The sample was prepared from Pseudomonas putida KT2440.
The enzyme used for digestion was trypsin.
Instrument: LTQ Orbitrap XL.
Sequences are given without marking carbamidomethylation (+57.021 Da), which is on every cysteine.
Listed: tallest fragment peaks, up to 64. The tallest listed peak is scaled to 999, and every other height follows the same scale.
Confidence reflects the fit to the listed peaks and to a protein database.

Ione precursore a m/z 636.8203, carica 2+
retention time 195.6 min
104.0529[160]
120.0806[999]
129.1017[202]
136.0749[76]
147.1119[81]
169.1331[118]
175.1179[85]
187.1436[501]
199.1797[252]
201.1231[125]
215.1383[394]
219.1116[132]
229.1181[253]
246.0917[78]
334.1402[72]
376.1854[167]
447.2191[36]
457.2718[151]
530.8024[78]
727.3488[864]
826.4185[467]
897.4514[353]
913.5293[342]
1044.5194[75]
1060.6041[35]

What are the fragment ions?
* 120.08 = F immonium
* 175.12 = y1
* 201.12 = a2
* 219.11 = FA internal
* 229.12 = b2
* 334.14 = DFA internal
* 376.19 = b3
* 447.22 = b4
* 727.35 = y6
* 826.42 = y7
* 897.45 = y8
* 1044.52 = y9

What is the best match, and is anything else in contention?
LDFAVGNSFFR
Reliability: confident, 99%

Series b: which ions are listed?
b2, b3 and b4.

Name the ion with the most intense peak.
The ion F immonium gives the peak at m/z 120.0806; it corresponds to the immonium ion of phenylalanine.